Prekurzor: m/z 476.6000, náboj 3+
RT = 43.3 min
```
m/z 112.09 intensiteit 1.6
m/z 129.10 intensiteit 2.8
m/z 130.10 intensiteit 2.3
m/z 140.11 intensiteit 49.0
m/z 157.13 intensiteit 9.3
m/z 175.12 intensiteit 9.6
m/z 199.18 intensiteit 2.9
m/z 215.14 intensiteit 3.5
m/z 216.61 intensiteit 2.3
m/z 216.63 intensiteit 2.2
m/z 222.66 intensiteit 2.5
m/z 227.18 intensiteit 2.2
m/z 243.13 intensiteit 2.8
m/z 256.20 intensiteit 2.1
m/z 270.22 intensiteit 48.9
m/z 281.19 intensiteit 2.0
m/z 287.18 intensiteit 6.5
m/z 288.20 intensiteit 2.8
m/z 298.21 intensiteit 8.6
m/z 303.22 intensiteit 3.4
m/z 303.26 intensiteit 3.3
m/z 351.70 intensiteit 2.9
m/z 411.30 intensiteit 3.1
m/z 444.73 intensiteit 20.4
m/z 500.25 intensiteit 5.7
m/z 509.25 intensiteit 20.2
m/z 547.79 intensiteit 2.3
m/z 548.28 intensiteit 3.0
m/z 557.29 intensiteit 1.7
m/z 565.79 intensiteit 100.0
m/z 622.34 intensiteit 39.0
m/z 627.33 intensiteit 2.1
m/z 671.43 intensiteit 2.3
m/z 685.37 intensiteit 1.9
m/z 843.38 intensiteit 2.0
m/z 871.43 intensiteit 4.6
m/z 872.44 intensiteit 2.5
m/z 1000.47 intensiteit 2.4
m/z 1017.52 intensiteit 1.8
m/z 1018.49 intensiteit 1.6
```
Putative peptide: ALLIQGSNDVEIR (prob. 90%)
Molecular formula: C61H106N18O21
Monoisotopic mass: 1426.7780 Da
Intensity explained: 69%
Bond coverage: 5 of 12
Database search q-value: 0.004
Precursor neutral mass: 1426.778 Da
Residues whose order the peaks leave open: A1-L2, Q5-E11
Annotated peaks:
  175.12 y1
  288.20 y2
  509.25 y9^2+
  565.79 y10^2+
  622.34 y11^2+
  298.21 b3
  411.30 b4
  871.43 y8-18
  1000.47 y9-17
  500.25 y9-18^2+
  557.29 y10-17^2+
  157.13 a2
  270.22 a3
  199.18 internal LL-28
  215.14 internal EI-28
  227.18 internal LL
  243.13 internal EI
  112.09 immonium R-17

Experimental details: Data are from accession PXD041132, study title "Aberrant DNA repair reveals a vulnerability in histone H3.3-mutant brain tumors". Sampled organism(s): Homo sapiens. Sample conditions: run type: blank. Proteolysis was carried out with trypsin. Measured on Q Exactive HF (HCD).